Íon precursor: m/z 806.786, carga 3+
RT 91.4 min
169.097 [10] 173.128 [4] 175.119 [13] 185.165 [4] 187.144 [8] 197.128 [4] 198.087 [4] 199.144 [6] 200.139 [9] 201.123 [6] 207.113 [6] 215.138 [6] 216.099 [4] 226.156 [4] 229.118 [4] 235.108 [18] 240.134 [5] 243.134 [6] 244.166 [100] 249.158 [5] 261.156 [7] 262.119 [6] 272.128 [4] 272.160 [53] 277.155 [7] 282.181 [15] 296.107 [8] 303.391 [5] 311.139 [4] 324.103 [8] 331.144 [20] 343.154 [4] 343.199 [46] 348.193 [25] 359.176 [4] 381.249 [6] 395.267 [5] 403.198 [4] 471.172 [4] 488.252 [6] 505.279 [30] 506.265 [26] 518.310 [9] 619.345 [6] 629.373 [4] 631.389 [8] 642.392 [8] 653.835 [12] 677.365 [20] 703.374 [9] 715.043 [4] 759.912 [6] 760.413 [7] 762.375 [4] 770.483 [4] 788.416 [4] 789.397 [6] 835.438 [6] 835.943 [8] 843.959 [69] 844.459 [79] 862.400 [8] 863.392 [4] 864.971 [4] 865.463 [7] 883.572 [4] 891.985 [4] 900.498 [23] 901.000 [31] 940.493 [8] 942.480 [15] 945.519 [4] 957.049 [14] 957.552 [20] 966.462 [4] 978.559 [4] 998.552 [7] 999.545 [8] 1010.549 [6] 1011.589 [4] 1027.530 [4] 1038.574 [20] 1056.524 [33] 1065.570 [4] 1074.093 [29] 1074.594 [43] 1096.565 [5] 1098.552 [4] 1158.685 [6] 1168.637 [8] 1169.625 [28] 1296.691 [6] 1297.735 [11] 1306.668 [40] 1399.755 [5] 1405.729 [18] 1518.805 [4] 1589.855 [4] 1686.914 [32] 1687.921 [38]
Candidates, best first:
- (+57.02)-TLAYLLPAIVHINHQPYLER, probability 0.35
- something unlisted, probability 0.65
Peak identities: 169.097 (int. PA) | 175.119 (y1) | 207.113 (int. AY-CO) | 215.138 (int. LE-CO) | 235.108 (int. AY) | 243.134 (int. LE) | 244.166 (a2) | 249.158 (int. YL-CO) | 272.160 (b2) | 277.155 (int. YL) | 282.181 (int. LPA) | 343.199 (b3) | 348.193 (int. LAY) | 381.249 (int. PAIV) | 395.267 (int. LLPA) | 488.252 (b4-H2O) | 506.265 (b4) | 518.310 (int. PAIVH) | 619.345 (b5) | 631.389 (int. PAIVHI) | 653.835 (y10++) | 677.365 (y5) | 703.374 (y11++) | 759.912 (y12++) | 760.413 (y12++ isotope) | 835.438 (y14-NH3++) | 835.943 (y14-NH3++ isotope) | 843.959 (y14++) | 844.459 (y14++ isotope) | 891.985 (y15-NH3++) | 900.498 (y15++) | 901.000 (y15++ isotope) | 942.480 (y7) | 957.049 (y16++) | 957.552 (y16++ isotope) | 1038.574 (y17++) | 1056.524 (y8) | 1065.570 (y18-NH3++) | 1074.093 (y18++) | 1074.594 (y18++ isotope) | 1306.668 (y10) | 1405.729 (y11) | 1518.805 (y12) | 1589.855 (y13) | 1686.914 (y14) | 1687.921 (y14 isotope)

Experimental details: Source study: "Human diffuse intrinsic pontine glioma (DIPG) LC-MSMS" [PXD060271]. Material from Homo sapiens was analysed. Recorded for this sample: material: cells; extract: anti-Flag immunoprecipitation. The protease here was trypsin. Peptides were fragmented with HCD and the spectra were recorded on Q Exactive HF.